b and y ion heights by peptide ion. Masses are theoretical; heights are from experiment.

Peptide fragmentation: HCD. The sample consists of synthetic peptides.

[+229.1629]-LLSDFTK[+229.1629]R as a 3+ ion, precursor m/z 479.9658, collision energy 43
175.119 (60) [y1+];
266.692 (5) [y2++];
317.216 (4) [y3++];
343.254 (52) [b1+];
390.750 (100) [y4++];
448.264 (3) [y5++];
456.338 (25) [b2+];
491.780 (5) [y6++];
532.377 (1) [y2+];
543.370 (12) [b3+];
548.322 (12) [y7++];
658.397 (57) [b4+];
780.493 (3) [y4+];
805.466 (4) [b5+];
895.520 (1) [y5+];
906.513 (2) [b6+];
982.552 (4) [y6+];
1095.636 (3) [y7+]

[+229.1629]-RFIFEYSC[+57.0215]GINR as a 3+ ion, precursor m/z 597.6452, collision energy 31
175.119 (51) [y1+];
193.639 (12) [b1++];
267.173 (11) [b2++];
289.162 (10) [y2+];
310.153 (9) [y5++];
323.716 (8) [b3++];
353.669 (4) [y6++];
386.271 (4) [b1+];
397.250 (16) [b4++];
402.246 (7) [y3+];
435.200 (5) [y7++];
459.267 (45) [y4+];
461.771 (100) [b5++];
533.340 (3) [b2+];
543.303 (38) [b6++];
586.819 (25) [b7++];
619.298 (49) [y5+];
646.424 (8) [b3+];
666.834 (16) [b8++];
695.345 (68) [b9++];
706.330 (88) [y6+];
751.887 (26) [b10++];
793.492 (7) [b4+];
808.908 (29) [b11++];
869.393 (71) [y7+];
922.535 (21) [b5+];
998.436 (30) [y8+];
1085.598 (5) [b6+];
1145.504 (14) [y9+];
1172.630 (3) [b7+];
1258.589 (4) [y10+];
1389.682 (8) [b9+];
1405.657 (3) [y11+]

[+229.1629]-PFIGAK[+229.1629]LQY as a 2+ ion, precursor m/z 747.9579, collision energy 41
182.081 (6) [y1+];
474.291 (100) [b2+];
536.850 (26) [b6++];
587.375 (50) [b3+];
593.392 (10) [b7++];
644.397 (53) [b4+];
657.421 (18) [b8++];
715.434 (38) [b5+];
780.482 (29) [y4+];
851.519 (13) [y5+];
908.540 (66) [y6+];
1021.624 (22) [y7+];
1168.693 (9) [y8+]

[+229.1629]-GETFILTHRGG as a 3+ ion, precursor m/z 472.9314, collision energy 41
213.614 (7) [y4++];
264.138 (4) [y5++];
287.192 (8) [b1+];
289.162 (11) [y3+];
416.234 (48) [b2+];
426.221 (23) [y4+];
517.282 (100) [b3+];
527.268 (52) [y5+];
640.353 (52) [y6+];
664.350 (67) [b4+];
753.437 (9) [y7+];
777.434 (10) [b5+]

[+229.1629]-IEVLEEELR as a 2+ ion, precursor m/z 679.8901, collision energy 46
175.119 (100) [y1+];
288.203 (76) [y2+];
343.254 (39) [b1+];
417.246 (16) [y3+];
472.297 (95) [b2+];
546.288 (19) [y4+];
571.365 (67) [b3+];
675.331 (5) [y5+];
684.449 (35) [b4+];
788.415 (7) [y6+];
813.492 (33) [b5+];
887.483 (11) [y7+];
942.535 (15) [b6+];
1016.526 (7) [y8+];
1071.577 (4) [b7+]

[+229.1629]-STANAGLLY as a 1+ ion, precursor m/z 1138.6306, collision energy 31
295.165 (2) [y2+];
317.202 (10) [b1+];
418.250 (18) [b2+];
489.287 (25) [b3+];
603.330 (53) [b4+];
674.367 (40) [b5+];
731.389 (79) [b6+];
844.473 (100) [b7+];
957.557 (59) [b8+]

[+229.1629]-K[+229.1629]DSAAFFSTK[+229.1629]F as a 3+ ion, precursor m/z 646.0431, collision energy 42
166.086 (6) [y1+];
294.218 (4) [b1++];
351.731 (100) [b2++];
395.247 (47) [b3++];
430.766 (70) [b4++];
466.284 (97) [b5++];
523.344 (33) [y2+];
539.818 (61) [b6++];
587.428 (9) [b1+];
613.353 (20) [b7++];
624.392 (31) [y3+];
656.869 (8) [b8++];
702.455 (21) [b2+];
707.393 (3) [b9++];
711.424 (71) [y4+];
789.487 (9) [b3+];
858.492 (39) [y5+];
860.524 (23) [b4+];
931.561 (29) [b5+];
1005.561 (14) [y6+];
1076.598 (8) [y7+];
1078.630 (19) [b6+];
1147.635 (3) [y8+];
1225.698 (5) [b7+];
1234.667 (7) [y9+];
1312.730 (3) [b8+];
1349.694 (2) [y10+]

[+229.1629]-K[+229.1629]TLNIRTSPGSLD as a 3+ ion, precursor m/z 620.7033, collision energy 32
134.045 (26) [y1+];
247.129 (56) [y2+];
294.218 (30) [b1++];
334.161 (4) [y3+];
344.742 (28) [b2++];
401.284 (33) [b3++];
458.305 (48) [b4++];
488.235 (31) [y5+];
514.847 (11) [b5++];
575.267 (4) [y6+];
587.428 (4) [b1+];
592.898 (13) [b6++];
643.421 (4) [b7++];
686.937 (17) [b8++];
763.975 (24) [b10++];
807.491 (100) [b11++];
864.033 (7) [b12++];
945.500 (4) [y9+];
1059.543 (7) [y10+];
1172.627 (4) [y11+];
1273.675 (4) [y12+]

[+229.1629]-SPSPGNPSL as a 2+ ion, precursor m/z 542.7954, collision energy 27
132.102 (1) [y1+];
219.134 (3) [y2+];
316.187 (69) [y3+];
430.230 (1) [y4+];
501.287 (27) [b3+];
584.304 (5) [y6+];
655.361 (11) [b5+];
768.389 (4) [y8+];
769.404 (100) [b6+]

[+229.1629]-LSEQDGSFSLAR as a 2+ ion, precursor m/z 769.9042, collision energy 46
175.119 (100) [y1+];
246.156 (16) [y2+];
343.254 (52) [b1+];
359.240 (11) [y3+];
430.286 (31) [b2+];
446.272 (9) [y4+];
559.329 (44) [b3+];
593.341 (6) [y5+];
680.373 (3) [y6+];
687.387 (17) [b4+];
737.394 (61) [y7+];
802.414 (36) [b5+];
852.421 (5) [y8+];
859.436 (22) [b6+];
946.468 (21) [b7+];
980.480 (4) [y9+];
1093.536 (3) [b8+];
1109.522 (2) [y10+];
1180.568 (1) [b9+];
1196.554 (4) [y11+]

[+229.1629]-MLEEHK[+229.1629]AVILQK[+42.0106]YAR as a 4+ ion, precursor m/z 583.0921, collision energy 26
175.119 (4) [y1+];
290.166 (2) [y4++];
354.195 (4) [y5++];
409.219 (16) [y3+];
409.570 (38) [b6+++];
410.737 (7) [y6++];
433.249 (65) [b7+++];
435.223 (12) [b5++];
466.272 (100) [b8+++];
467.279 (13) [y7++];
474.295 (1) [b2+];
503.967 (62) [b9+++];
533.330 (3) [y11+++];
541.662 (26) [b10+++];
552.332 (1) [y9++];
576.344 (11) [y12+++];
579.325 (32) [y4+];
603.337 (11) [b3+];
613.852 (5) [b6++];
641.050 (8) [b12+++];
649.371 (6) [b7++];
695.404 (2) [b13+++];
698.905 (12) [b8++];
707.383 (28) [y5+];
719.083 (1) [b14+++];
730.961 (11) [y10++];
732.380 (7) [b4+];
755.447 (10) [b9++];
811.989 (6) [b10++];
820.468 (26) [y6+];
876.018 (2) [b11++];
933.552 (23) [y7+];
1032.620 (5) [y8+];
1103.657 (6) [y9+]

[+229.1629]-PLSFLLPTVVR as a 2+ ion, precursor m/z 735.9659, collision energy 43
175.119 (100) [y1+];
274.187 (13) [y2+];
327.223 (7) [b1+];
373.256 (10) [y3+];
440.307 (35) [b2+];
474.303 (3) [y4+];
527.339 (49) [b3+];
571.356 (37) [y5+];
674.407 (70) [b4+];
684.440 (14) [y6+];
787.492 (85) [b5+];
797.524 (14) [y7+];
900.576 (48) [b6+];
944.593 (13) [y8+];
1031.625 (21) [y9+];
1098.676 (4) [b8+];
1144.709 (9) [y10+];
1197.745 (2) [b9+]

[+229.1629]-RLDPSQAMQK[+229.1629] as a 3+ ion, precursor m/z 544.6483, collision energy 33
307.695 (100) [b3++];
376.276 (13) [y1+];
399.737 (2) [b5++];
463.766 (9) [b6++];
499.285 (9) [b7++];
504.334 (12) [y2+];
509.781 (2) [y7++];
564.805 (5) [b8++];
614.382 (8) [b3+];
628.835 (1) [b9++];
635.375 (9) [y3+];
706.412 (8) [y4+];
798.467 (1) [b5+];
997.563 (1) [b7+];
1018.555 (22) [y7+]